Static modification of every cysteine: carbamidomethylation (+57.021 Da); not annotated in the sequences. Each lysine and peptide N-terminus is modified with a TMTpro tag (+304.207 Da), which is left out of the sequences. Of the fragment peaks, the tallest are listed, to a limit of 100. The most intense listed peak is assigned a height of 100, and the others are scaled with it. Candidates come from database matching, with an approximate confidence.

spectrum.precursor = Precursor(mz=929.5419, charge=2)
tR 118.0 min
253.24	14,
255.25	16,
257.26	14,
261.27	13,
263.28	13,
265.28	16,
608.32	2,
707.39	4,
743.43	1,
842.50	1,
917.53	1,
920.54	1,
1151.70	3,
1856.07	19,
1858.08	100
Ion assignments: 743.43 is y3, 842.50 is y4, 1151.70 is y7, 608.32 is b3, 707.39 is b4, 917.53 is b6, 920.54 is parent-H2O++, 1858.08 is parent
Possible sequences:
1. STDVPLVVEYK (fairly high, 90%)
Formula: C73[13C]14H142N14[15N]4O25
Intensity explained: 52%
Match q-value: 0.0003
Species: Cricetulus griseus
Neutral mass: 1857.069 Da
Order not fixed by the main ion series: S1-D3, P5-L6, E9-K11

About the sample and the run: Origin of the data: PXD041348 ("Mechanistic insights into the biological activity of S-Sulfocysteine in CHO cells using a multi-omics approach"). Sample from Cricetulus griseus. Conditions of this sample: run type: fraction series; strain: CHO-K1 GS; material: cells; extract: tryptic peptides, high pH reversed-phase fraction; fraction: fraction 3. The proteins underwent trypsin digestion. Acquisition was done on timsTOF Pro.